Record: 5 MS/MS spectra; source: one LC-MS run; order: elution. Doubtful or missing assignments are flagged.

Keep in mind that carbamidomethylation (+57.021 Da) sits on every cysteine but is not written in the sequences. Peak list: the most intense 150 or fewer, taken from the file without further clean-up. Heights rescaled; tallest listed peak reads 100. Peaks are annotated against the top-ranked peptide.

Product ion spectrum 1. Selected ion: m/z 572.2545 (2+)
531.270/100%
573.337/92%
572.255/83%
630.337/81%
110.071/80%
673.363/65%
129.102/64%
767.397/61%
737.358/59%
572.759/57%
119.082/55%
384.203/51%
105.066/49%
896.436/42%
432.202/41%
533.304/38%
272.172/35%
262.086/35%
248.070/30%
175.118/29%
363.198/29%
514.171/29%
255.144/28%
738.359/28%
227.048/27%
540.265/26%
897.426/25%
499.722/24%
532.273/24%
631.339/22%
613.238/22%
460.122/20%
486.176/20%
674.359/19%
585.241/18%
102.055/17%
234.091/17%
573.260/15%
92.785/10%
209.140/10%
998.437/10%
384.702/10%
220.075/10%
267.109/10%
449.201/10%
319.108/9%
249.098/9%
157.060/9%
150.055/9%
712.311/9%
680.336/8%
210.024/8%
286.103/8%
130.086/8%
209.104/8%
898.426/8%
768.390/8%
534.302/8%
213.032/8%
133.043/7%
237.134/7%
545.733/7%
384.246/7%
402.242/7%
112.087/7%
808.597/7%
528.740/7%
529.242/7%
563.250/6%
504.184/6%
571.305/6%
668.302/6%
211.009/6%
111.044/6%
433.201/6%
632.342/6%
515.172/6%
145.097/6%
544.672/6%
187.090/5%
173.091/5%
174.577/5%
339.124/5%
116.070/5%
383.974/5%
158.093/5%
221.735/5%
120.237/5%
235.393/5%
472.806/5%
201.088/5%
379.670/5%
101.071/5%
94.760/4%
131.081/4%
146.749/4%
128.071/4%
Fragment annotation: 175.118: y_1 +R, 272.172: y_2 +P, 432.202: y_3 +C, 531.270: y_4 +V, 630.337: y_5 +V, 767.397: y_6 +H, 384.203: y_6²⁺, 896.436: y_7 +E, 528.740: y_8²⁺ +C, 248.070: b_2 +SC, 514.171: b_4 +EH, 613.238: b_5 +V, 712.311: b_6 +V, 158.093: y_1-NH3, 255.144: y_2-NH3, 220.075: a_2, 486.176: a_4, 585.241: a_5, 563.250: parent-H2O²⁺, 572.255: parent²⁺, 209.140: int(HV-CO), 237.134: int(HV), 249.098: int(EH-H2O), 267.109: int(EH), 102.055: immonium E, 110.071: immonium H, 112.087: immonium R-NH3, 133.043: immonium C(cam), 384.702: y_6²⁺ isotope, 515.172: b_4 isotope, 529.242: y_8²⁺ isotope, 532.273: y_4 isotope, 572.759: parent²⁺ isotope, 573.260: parent²⁺ 2nd isotope, 631.339: y_5 isotope, 632.342: y_5 2nd isotope
Suggested sequence: SCEHVVCPR (confidence 99%)
Mass error: -1.4 ppm; Bonds covered: 8 of 8; Residues the ladder does not order: none

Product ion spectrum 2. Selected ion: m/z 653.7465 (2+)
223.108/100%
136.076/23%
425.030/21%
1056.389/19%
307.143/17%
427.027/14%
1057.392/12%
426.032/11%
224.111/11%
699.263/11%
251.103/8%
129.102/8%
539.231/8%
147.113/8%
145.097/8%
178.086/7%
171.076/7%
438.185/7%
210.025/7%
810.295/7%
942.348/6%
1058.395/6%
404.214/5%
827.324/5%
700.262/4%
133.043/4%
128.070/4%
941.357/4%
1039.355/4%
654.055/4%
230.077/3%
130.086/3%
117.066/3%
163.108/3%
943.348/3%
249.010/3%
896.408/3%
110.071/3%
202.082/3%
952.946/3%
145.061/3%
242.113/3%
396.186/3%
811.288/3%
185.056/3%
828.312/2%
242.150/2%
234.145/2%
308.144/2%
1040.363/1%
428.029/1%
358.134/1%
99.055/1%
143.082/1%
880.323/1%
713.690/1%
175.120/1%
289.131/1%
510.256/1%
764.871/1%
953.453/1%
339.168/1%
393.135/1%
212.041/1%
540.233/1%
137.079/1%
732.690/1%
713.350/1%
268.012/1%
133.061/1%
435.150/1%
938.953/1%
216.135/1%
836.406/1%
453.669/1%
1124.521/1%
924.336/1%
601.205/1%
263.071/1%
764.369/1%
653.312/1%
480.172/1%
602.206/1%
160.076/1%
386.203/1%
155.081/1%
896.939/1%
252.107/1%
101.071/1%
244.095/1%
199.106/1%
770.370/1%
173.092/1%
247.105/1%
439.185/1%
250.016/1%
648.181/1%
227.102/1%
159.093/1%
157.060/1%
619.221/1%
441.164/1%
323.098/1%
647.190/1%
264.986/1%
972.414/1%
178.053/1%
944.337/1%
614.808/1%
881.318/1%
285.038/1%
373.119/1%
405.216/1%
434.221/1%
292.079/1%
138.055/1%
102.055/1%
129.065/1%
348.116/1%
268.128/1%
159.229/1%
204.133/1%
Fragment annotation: 147.113: y_1 +K, 307.143: y_2 +C, 438.185: y_3 +M, 539.231: y_4 +T, 699.263: y_5 +C, 827.324: y_6 +Q, 942.348: y_7 +N(deam), 1056.389: y_8 +N, 251.103: b_2 +SY, 480.172: b_4 +NN(deam), 129.102: y_1-H2O, 130.086: y_1-NH3, 289.131: y_2-H2O, 810.295: y_6-NH3, 924.336: y_7-H2O, 1039.355: y_8-NH3, 348.116: b_3-NH3, 223.108: a_2, 202.082: int(NN(deam)-CO), 230.077: int(NN(deam)), 244.095: int(N(deam)Q), 292.079: int(MC), 358.134: int(NN(deam)Q), 101.071: immonium Q, 133.043: immonium C(cam), 136.076: immonium Y, 137.079: immonium Y isotope, 224.111: a_2 isotope, 252.107: b_2 isotope, 308.144: y_2 isotope, 439.185: y_3 isotope, 540.233: y_4 isotope, 700.262: y_5 isotope, 943.348: y_7 isotope, 1040.363: y_8-NH3 isotope, 1057.392: y_8 isotope, 1058.395: y_8 2nd isotope
Suggested sequence: SYNN(deam)QCTMCK (confidence 55%) or SYN(deam)NQCTMCK (confidence 40%) or SYNNQ(deam)CTMCK (confidence 5%)

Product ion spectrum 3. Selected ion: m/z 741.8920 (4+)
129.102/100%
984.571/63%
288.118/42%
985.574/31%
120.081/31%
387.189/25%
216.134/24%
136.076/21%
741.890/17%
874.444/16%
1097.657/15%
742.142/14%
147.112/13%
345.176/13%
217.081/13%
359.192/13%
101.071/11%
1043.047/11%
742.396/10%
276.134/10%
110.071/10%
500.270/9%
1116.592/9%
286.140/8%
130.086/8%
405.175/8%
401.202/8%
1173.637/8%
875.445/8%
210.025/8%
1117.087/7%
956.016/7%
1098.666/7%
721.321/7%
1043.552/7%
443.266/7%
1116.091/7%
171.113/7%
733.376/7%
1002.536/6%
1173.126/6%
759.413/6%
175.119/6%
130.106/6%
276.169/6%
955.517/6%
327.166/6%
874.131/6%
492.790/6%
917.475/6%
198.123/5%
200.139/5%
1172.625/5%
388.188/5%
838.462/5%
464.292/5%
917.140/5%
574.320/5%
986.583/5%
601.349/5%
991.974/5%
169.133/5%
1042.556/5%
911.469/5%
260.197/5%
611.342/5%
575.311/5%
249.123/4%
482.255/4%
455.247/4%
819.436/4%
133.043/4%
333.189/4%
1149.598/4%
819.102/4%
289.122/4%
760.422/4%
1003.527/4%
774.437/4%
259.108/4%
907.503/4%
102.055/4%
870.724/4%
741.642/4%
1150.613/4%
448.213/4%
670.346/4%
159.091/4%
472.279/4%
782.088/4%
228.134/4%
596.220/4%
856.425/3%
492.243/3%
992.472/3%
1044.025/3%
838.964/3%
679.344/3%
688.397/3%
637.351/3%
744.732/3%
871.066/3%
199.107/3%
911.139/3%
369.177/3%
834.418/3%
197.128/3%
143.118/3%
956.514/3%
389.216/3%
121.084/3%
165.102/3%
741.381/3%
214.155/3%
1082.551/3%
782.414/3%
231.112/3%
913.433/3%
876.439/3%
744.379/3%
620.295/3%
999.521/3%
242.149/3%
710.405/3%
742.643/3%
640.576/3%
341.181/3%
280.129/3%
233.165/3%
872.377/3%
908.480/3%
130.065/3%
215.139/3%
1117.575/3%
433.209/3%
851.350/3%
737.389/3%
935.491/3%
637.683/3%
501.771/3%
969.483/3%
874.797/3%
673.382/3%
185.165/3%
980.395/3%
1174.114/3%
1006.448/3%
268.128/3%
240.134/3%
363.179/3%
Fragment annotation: 147.112: y_1 +K, 260.197: y_2 +L, 464.292: y_4 +GF, 601.349: y_5 +H, 759.413: y_7 +SA, 874.444: y_8 +D, 1002.536: y_9 +K, 501.771: y_9²⁺, 1149.598: y_10 +F, 575.311: y_10²⁺, 688.397: y_12²⁺ +LL, 838.462: y_15²⁺ +GKD, 955.517: y_17²⁺ +PH, 637.351: y_17³⁺, 1042.556: y_19²⁺ +SS, 1116.091: y_20²⁺ +F, 744.379: y_20³⁺, 1172.625: y_21²⁺ +L, 782.088: y_21³⁺, 216.134: b_2 +SK, 345.176: b_3 +E, 492.243: b_4 +F, 620.295: b_5 +Q, 733.376: b_6 +L, 737.389: b_13²⁺, 129.102: y_1-H2O, 130.086: y_1-NH3, 856.425: y_8-H2O, 198.123: b_2-H2O, 199.107: b_2-NH3, 327.166: b_3-H2O, 741.642: parent⁴⁺, 389.216: int(FQL), 405.175: int(EFQ), 101.071: immonium Q, 102.055: immonium E, 110.071: immonium H, 120.081: immonium F, 121.084: immonium F isotope, 130.106: y_1-H2O isotope, 637.683: y_17³⁺ isotope, 741.890: parent⁴⁺ isotope, 742.142: parent⁴⁺ 2nd isotope, 742.396: parent⁴⁺ 3rd isotope, 760.422: y_7 isotope, 838.964: y_15²⁺ isotope, 875.445: y_8 isotope, 956.016: y_17²⁺ isotope, 956.514: y_17²⁺ 2nd isotope, 1116.592: y_20²⁺ isotope, 1117.087: y_20²⁺ 2nd isotope, 1173.126: y_21²⁺ isotope, 1173.637: y_21²⁺ 2nd isotope
Suggested sequence: SKEFQLFSSPHGKDLLFKDSAHGFLK selected as M+1 (confidence 90%)
Bonds covered: 18 of 25; Residues the ladder does not order: S1-K2, P10-H11, G12-K13, S20-A21, G23-F24

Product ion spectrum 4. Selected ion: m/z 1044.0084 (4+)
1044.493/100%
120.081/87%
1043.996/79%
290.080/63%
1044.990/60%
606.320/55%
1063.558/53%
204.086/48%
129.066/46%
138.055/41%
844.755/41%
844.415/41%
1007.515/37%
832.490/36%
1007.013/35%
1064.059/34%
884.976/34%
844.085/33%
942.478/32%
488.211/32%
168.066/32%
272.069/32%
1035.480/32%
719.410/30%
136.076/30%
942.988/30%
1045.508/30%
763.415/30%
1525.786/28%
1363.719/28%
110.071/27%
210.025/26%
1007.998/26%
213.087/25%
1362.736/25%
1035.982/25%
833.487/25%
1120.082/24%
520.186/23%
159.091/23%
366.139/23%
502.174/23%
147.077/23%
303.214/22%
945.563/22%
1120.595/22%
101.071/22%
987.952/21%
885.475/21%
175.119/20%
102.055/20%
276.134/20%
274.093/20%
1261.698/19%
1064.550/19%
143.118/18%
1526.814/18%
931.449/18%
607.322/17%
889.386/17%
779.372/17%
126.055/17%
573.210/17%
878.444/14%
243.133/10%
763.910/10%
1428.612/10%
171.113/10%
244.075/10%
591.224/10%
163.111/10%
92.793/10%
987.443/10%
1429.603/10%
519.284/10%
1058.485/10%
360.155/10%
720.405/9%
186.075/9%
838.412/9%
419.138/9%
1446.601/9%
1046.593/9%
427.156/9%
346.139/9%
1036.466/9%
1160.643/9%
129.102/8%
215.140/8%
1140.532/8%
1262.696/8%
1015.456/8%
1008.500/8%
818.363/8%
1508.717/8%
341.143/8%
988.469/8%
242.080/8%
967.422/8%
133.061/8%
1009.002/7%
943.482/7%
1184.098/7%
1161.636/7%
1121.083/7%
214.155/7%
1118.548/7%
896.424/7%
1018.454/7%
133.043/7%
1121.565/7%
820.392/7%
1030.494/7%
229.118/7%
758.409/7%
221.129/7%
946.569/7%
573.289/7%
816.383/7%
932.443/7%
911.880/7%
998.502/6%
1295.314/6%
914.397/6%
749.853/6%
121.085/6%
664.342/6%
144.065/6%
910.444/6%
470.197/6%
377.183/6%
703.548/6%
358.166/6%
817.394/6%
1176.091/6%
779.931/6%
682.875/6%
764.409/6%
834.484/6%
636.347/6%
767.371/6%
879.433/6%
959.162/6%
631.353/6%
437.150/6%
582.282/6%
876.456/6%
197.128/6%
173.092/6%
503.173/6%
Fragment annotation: 175.119: y_1 +R, 303.214: y_2 +K, 519.284: y_4 +SE, 606.320: y_5 +S, 719.410: y_6 +L, 832.490: y_7 +L, 945.563: y_8 +I, 1160.643: y_10 +NT, 1261.698: y_11 +T, 631.353: y_11²⁺, 1362.736: y_12 +T, 763.415: y_13²⁺ +Y, 884.976: y_16²⁺ +GSV, 942.478: y_17²⁺ +D, 1007.013: y_18²⁺ +E, 1063.558: y_19²⁺ +L, 1120.082: y_20²⁺ +I, 1363.719: y_24²⁺, 290.080: b_2 +EC, 437.150: b_3 +F, 967.422: b_17²⁺, 876.456: y_16-NH3²⁺, 998.502: y_18-NH3²⁺, 272.069: b_2-H2O, 419.138: b_3-H2O, 520.186: b_4-H2O, 591.224: b_5-H2O, 889.386: b_8-H2O, 1140.532: b_10-NH3, 1428.612: b_13-H2O, 1015.456: b_18-NH3²⁺, 102.055: a_1, 173.092: int(TA), 197.128: int(TI-H2O), 213.087: int(DP), 215.140: int(TI), 243.133: int(LE), 276.134: int(FQ), 360.155: int(PDF), 427.156: int(HSSD), 488.211: int(PDFQ), 101.071: immonium Q, 110.071: immonium H, 120.081: immonium F, 133.043: immonium C(cam), 136.076: immonium Y, 121.085: immonium F isotope, 607.322: y_5 isotope, 763.910: y_13²⁺ isotope, 764.409: y_13²⁺ 2nd isotope, 833.487: y_7 isotope, 834.484: y_7 2nd isotope, 885.475: y_16²⁺ isotope, 942.988: y_17²⁺ isotope, 943.482: y_17²⁺ 2nd isotope, 946.569: y_8 isotope, 1007.515: y_18²⁺ isotope, 1064.059: y_19²⁺ isotope, 1161.636: y_10 isotope, 1262.696: y_11 isotope
Suggested sequence: ECFTAANLIHSSDPDFQILEDGSVYTTNTILLSSEKR selected as M+1 (confidence 90%)
Bonds covered: 19 of 36; Residues the ladder does not order: E1-C2, T4-D13, P14-Q17, G22-V24, N28-T29, S34-E35

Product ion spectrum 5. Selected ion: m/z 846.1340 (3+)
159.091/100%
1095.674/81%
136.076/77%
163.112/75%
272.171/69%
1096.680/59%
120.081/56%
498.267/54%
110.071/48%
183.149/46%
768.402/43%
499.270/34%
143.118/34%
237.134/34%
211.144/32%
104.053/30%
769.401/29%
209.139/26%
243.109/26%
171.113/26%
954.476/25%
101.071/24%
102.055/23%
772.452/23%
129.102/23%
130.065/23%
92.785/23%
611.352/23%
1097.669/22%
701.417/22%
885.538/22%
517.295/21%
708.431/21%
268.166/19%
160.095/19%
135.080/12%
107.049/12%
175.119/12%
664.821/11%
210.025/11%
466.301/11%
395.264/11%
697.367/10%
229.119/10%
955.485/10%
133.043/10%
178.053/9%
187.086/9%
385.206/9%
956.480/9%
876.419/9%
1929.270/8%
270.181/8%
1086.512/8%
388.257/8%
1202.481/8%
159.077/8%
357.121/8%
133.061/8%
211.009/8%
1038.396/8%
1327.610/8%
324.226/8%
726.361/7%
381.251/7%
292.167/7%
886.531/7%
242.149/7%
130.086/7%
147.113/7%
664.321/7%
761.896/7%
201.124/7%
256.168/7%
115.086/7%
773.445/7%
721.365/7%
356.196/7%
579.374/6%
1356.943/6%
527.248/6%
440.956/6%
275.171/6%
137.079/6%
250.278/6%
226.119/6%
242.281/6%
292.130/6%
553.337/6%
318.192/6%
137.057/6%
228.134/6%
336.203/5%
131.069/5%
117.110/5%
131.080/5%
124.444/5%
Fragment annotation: 147.113: y_1 +K, 275.171: y_2 +Q, 388.257: y_3 +I, 517.295: y_4 +E, 701.417: y_6 +AI, 772.452: y_7 +A, 885.538: y_8 +L, 1095.674: y_10 +PL, 237.134: b_2 +HV, 336.203: b_3 +V, 697.367: b_6 +YPT, 768.402: b_7 +A, 954.476: b_8 +W, 1327.610: b_11 +MNQ, 664.321: b_11²⁺, 129.102: y_1-H2O, 130.086: y_1-NH3, 318.192: b_3-H2O, 209.139: a_2, 324.226: int(LPL), 385.206: int(AAIE), 395.264: int(PLLA), 466.301: int(PLLAA), 101.071: immonium Q, 102.055: immonium E, 104.053: immonium M, 110.071: immonium H, 136.076: immonium Y, 159.091: immonium W, 137.079: immonium Y isotope, 160.095: immonium W isotope, 664.821: b_11²⁺ isotope, 769.401: b_7 isotope, 955.485: b_8 isotope, 956.480: b_8 2nd isotope, 1096.680: y_10 isotope
Suggested sequence: HVVYPTAWMNQLPLLAAIEIQK selected as M+1 (confidence 90%)
Bonds covered: 14 of 21; Residues the ladder does not order: H1-V2, Y4-T6, M9-Q11, P13-L14, A17-I18

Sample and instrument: organism=Homo sapiens. The protease here was trypsin. The peptide ions were fragmented by HCD.